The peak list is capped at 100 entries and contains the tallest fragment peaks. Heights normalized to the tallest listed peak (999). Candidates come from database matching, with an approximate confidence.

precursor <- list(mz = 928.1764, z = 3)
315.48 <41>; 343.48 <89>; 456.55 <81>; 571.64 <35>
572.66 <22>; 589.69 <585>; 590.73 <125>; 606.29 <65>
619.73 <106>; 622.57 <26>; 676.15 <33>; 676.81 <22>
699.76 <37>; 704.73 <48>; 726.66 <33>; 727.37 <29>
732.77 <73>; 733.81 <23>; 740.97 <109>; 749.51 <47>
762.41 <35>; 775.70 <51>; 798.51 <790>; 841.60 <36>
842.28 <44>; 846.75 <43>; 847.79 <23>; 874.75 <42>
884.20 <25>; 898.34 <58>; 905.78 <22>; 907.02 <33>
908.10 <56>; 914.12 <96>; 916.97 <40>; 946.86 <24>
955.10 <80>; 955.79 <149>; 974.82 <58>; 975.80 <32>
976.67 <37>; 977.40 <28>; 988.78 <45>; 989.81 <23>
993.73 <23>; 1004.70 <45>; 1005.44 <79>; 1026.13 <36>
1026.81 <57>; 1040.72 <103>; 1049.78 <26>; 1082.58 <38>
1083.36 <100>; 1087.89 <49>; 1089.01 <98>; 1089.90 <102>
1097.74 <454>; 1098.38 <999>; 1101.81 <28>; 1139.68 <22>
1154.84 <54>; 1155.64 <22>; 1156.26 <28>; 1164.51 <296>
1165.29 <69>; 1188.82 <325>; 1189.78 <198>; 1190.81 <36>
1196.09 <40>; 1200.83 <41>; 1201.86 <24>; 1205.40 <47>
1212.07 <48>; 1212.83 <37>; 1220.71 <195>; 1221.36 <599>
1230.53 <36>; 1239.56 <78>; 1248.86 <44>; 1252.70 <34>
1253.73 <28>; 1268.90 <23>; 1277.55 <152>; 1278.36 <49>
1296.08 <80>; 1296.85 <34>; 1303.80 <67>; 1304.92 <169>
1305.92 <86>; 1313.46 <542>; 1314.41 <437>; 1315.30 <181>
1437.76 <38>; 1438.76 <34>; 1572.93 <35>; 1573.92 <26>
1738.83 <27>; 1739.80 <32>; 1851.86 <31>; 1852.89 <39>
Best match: [TMT6plex]-IIYLNQLLQEDSLNVADLTSLR plus a sodium ion in place of a proton (+21.982 Da), site not determined (prob. 90%)
Protein's organism: Homo sapiens
Ion assignments:
a1	315.48
b1	343.48
b2	456.55
y5-H2O	571.64
y5	589.69
y5 M+1	590.73
b3	619.73
b4	732.77
b4 M+1	733.81
y7	775.70
b5	846.75
b5 M+1	847.79
y8	874.75
b13++	898.34
b6	974.82
b6 M+1	975.80
y9	988.78
y9 M+1	989.81
b7	1087.89
b17-H2O++	1089.01
b17++	1097.74
y10	1101.81
y20++	1164.51
y11	1188.82
y11 M+1	1189.78
b8	1200.83
b8 M+1	1201.86
y21++	1220.71
b21++	1304.92

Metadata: The sample was prepared from Homo sapiens. The digestion used trypsin. MS2 spectra: CID, acquired on Orbitrap Fusion Lumos. The fragment scans are low resolution (about ±0.5 m/z).